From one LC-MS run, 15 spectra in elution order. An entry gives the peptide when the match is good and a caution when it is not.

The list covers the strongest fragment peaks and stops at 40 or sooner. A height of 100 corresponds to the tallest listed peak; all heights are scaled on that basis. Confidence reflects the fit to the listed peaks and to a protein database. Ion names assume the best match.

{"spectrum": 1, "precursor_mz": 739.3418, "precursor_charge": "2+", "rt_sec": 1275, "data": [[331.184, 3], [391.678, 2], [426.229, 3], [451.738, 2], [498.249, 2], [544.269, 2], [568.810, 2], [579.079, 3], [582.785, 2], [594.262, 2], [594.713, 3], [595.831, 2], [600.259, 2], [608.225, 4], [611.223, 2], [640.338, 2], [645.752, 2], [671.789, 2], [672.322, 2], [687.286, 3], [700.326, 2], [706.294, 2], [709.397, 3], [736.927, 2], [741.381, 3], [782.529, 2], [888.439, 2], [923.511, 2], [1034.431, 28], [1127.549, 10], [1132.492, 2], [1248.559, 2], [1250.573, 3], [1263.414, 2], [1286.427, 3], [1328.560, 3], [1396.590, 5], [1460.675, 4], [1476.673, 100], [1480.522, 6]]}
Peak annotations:
426.229 b(4)-H2O
1034.431 y(9)
1248.559 y(11)
Putative IDs:
1) TQTLPSENSEESR | 0.40
2) other | 0.60

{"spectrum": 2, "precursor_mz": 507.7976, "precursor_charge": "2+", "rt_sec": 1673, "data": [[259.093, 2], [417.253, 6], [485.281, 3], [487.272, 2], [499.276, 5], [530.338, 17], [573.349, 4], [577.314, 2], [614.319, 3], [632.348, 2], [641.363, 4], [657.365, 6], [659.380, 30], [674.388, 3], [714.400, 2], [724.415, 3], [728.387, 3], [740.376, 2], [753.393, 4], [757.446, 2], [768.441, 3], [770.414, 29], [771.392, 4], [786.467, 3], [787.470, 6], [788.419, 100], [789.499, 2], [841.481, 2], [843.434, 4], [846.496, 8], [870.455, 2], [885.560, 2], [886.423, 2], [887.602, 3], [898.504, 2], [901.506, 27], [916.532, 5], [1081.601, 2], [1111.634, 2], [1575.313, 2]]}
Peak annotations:
259.093 internal EE
417.253 y(3)
530.338 y(4)
641.363 y(5)-H2O
659.380 y(5)
770.414 y(6)-H2O
771.392 y(6)-NH3
788.419 y(6)
901.506 y(7)
Putative IDs:
1) LIEELKNR | 0.95
PTMs: none | Intensity explained: 70% | Protein's organism: Homo sapiens

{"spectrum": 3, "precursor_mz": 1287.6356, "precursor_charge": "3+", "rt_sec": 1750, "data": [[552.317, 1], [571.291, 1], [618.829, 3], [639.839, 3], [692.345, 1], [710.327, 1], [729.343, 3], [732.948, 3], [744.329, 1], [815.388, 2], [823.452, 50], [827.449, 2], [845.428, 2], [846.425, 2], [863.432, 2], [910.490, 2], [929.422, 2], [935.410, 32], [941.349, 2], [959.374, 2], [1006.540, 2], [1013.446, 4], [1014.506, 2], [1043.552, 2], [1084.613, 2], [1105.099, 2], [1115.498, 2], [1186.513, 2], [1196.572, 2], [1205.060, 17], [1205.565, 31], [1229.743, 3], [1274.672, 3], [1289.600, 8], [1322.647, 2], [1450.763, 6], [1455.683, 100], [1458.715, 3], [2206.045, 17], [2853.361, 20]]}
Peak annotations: no ion series assigned
Putative IDs: none found

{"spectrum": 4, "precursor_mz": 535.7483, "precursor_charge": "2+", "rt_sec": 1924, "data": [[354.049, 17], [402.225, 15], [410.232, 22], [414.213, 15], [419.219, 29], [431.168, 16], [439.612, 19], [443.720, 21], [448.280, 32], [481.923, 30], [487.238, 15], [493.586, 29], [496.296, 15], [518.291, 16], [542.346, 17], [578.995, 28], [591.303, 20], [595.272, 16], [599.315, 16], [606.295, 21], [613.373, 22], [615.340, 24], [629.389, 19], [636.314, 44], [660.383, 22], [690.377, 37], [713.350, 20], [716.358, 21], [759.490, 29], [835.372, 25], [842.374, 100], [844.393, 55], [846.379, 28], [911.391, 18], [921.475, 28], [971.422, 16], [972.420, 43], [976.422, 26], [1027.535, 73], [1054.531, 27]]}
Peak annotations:
842.374 y(7)
971.422 y(8)
Putative IDs:
1) VEGGFDQYR | 0.60
2) other | 0.40

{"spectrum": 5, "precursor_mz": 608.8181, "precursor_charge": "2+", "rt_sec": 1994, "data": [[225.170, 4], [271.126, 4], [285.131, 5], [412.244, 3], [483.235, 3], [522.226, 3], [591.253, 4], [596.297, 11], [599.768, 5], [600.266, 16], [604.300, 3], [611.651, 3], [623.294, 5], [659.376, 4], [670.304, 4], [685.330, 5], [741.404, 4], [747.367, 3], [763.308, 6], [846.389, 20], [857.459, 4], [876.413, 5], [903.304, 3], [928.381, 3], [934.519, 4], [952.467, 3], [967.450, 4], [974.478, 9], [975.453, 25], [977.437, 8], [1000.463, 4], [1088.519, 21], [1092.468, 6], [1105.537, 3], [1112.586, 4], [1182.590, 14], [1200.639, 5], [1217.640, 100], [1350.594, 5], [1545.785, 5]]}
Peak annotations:
483.235 b(8)-H2O^2
596.297 y(5)
604.300 b(5)-NH3
846.389 y(7)
975.453 y(8)
1088.519 y(9)
Putative IDs:
1) KLESYFQSSK | 0.70
2) other | 0.30

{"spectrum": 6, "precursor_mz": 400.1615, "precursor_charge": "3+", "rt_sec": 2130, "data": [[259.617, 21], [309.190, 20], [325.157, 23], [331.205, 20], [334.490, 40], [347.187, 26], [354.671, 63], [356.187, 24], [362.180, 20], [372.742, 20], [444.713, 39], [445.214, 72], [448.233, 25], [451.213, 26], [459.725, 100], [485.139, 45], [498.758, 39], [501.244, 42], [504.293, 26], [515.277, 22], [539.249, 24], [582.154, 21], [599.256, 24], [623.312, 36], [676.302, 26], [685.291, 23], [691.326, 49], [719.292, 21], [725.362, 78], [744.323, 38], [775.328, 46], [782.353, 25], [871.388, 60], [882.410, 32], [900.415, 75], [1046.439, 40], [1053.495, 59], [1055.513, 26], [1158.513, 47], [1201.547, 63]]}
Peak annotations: no ion series assigned
Putative IDs: no reliable match

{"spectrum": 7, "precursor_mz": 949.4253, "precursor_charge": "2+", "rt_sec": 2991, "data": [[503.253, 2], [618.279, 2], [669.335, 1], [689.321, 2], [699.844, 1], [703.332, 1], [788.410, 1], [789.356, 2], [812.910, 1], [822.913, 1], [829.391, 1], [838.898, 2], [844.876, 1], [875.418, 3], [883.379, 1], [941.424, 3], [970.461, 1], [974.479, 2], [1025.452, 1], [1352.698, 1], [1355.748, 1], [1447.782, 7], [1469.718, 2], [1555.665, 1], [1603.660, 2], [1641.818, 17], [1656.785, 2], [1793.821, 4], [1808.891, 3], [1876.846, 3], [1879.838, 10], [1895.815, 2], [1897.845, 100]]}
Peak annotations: no ion series assigned
Putative IDs: no peptide assigned

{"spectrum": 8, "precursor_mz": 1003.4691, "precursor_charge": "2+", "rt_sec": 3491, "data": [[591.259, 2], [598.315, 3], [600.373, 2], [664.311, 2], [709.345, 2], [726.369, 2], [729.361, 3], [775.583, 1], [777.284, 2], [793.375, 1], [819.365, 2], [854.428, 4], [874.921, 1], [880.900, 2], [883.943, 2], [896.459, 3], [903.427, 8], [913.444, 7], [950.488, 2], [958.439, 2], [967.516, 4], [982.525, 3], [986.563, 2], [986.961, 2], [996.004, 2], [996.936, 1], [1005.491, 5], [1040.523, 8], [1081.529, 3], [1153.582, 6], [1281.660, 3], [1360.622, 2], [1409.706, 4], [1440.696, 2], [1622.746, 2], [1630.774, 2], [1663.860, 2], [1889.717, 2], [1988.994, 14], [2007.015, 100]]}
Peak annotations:
903.427 y(9)
Putative IDs:
1) EFQDAGEQVVSSPADVAEK | 0.60
2) other | 0.40

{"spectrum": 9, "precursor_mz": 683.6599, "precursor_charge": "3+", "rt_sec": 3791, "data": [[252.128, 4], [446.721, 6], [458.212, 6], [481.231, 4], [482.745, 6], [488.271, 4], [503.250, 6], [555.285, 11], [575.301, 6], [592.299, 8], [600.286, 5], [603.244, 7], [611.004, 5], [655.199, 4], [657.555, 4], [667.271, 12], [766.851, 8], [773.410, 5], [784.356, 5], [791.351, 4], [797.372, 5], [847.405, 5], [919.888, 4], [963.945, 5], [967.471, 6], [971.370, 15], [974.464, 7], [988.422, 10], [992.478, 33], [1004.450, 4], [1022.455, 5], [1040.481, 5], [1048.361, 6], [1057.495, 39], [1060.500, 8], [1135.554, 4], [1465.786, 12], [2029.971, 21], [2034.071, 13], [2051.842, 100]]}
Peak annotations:
555.285 y(5)
667.271 b(6)-H2O
974.464 b(9)-H2O
992.478 b(9)
1040.481 y(9)-NH3
1057.495 y(9)
Putative IDs:
1) EGPHYTPPIPNYQPPEGR | 0.60
2) other | 0.40

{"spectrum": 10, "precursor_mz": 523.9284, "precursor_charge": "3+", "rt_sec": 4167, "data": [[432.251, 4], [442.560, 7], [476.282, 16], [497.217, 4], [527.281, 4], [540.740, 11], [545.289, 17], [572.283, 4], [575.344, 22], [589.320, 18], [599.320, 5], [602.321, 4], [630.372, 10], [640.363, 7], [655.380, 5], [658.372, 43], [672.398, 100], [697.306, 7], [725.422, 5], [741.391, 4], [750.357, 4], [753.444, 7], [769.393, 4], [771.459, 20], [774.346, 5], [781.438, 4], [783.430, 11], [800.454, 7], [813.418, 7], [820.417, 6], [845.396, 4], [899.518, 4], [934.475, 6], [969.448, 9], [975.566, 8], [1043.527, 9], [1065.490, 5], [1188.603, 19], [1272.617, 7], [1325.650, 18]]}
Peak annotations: no ion series assigned
Putative IDs: none found

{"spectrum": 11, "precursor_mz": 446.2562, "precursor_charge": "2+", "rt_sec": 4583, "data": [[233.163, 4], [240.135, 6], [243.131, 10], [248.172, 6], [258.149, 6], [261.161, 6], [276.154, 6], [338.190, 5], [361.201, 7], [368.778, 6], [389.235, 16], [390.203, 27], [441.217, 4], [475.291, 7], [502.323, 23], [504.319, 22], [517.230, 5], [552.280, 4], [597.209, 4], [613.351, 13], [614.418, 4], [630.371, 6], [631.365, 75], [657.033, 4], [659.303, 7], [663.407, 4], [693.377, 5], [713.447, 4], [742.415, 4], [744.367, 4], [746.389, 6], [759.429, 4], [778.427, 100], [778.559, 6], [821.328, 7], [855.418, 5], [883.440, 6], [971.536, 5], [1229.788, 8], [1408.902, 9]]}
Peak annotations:
233.163 a(2)
258.149 y(2)-H2O
261.161 b(2)
276.154 y(2)
389.235 y(3)
390.203 b(3)
502.323 y(4)
613.351 y(5)-H2O
631.365 y(5)
778.427 y(6)
Putative IDs:
1) LFELLEK | 0.45
2) IFEILEK | 0.45

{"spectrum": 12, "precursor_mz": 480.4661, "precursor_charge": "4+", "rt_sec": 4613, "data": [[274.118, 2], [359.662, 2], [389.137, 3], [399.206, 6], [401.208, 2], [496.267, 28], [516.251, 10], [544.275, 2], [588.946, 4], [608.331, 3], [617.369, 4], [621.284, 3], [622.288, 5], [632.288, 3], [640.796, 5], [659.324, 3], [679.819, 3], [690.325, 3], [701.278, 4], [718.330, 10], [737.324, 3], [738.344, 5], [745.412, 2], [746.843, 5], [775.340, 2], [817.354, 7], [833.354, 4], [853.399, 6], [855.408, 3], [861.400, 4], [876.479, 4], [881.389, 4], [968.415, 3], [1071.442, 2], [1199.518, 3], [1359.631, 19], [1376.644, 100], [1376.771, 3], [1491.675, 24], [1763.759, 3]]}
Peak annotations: no ion series assigned
Putative IDs: no confident match

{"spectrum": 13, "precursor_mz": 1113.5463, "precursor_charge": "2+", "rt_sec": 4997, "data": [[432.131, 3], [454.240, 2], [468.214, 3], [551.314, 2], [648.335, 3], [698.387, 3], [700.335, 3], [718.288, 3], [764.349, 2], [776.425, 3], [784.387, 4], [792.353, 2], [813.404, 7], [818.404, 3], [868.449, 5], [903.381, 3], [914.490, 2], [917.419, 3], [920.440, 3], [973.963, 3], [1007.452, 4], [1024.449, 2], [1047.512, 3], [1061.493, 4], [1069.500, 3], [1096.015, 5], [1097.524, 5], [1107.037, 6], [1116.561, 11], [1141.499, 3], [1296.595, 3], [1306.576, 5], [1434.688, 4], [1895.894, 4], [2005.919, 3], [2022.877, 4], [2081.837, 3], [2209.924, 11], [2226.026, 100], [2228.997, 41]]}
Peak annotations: no ion series assigned
Putative IDs: not identified

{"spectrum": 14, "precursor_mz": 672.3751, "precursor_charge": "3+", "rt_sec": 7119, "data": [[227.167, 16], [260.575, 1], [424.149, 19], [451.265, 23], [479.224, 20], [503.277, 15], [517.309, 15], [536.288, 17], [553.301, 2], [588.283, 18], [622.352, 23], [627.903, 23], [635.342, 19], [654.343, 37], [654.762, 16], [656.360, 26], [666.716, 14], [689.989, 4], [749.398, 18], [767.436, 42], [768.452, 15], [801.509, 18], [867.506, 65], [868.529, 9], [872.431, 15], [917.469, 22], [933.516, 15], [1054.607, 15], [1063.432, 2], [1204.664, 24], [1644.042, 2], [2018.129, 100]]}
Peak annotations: no ion series assigned
Putative IDs: unassigned

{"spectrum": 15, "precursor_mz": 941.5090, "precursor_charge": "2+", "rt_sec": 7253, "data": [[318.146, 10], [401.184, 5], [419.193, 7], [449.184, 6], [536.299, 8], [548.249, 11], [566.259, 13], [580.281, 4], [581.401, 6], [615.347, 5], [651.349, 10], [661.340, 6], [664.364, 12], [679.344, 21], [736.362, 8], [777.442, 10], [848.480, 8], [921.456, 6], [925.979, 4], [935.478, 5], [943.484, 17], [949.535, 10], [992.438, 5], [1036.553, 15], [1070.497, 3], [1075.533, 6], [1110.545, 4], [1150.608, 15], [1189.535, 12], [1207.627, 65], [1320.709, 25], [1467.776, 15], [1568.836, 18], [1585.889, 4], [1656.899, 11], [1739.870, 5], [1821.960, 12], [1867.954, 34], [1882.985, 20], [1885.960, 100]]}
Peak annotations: no ion series assigned
Putative IDs: not identified

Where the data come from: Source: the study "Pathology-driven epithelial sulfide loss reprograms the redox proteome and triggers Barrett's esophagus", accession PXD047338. Species sampled: Homo sapiens. Experimental condition: material: esophageal biopsy. Protein cleavage by trypsin. Source instrument: timsTOF Pro 2.